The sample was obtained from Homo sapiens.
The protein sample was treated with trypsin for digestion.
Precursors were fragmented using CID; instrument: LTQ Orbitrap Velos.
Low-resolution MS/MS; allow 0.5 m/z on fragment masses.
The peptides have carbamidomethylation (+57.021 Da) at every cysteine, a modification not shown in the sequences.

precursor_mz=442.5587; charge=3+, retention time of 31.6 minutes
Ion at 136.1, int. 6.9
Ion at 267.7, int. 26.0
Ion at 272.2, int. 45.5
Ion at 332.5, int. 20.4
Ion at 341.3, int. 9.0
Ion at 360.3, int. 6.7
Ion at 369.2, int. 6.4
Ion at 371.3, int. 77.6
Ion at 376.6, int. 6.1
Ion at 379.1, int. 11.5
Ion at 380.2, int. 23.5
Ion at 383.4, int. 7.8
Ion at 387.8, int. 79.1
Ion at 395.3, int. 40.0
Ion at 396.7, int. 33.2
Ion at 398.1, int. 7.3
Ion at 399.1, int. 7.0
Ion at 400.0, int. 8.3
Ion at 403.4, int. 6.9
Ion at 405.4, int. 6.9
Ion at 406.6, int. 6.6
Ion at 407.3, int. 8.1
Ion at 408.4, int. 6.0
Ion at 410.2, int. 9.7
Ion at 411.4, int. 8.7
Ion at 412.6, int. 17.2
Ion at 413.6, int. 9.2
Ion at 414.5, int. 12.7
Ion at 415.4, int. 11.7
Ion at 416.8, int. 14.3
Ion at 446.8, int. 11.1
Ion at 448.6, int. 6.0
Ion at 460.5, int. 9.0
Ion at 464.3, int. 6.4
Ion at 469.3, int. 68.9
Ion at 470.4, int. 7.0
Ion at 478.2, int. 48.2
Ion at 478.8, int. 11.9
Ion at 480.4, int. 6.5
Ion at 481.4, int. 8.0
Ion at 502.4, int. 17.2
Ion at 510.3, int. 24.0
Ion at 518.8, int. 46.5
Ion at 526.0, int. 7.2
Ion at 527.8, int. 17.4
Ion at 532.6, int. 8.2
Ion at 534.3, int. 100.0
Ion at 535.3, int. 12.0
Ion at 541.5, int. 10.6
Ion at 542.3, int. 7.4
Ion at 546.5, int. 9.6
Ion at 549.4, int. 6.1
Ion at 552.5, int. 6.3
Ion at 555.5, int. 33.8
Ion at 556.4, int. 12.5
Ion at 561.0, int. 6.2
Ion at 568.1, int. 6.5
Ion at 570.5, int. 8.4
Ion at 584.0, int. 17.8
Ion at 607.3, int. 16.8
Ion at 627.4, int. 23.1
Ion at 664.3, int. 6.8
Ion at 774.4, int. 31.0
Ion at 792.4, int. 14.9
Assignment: WFSLEFFPPR, 0.35; or FDGPPGQQVQPR, 0.25
Another sequence also explains some of the peaks.
Precursor neutral mass: 1324.654 Da
Annotation, taking the likeliest candidate: y2 (272.2) | y5^2 or b5^2 (332.5) | y3 (369.2) | y6^2 (396.7) | b8-H2O^2 (518.8) | b8^2 (527.8) | b4 (534.3) | b4 isotope (535.3) | y9^2 (570.5) | y6 (792.4)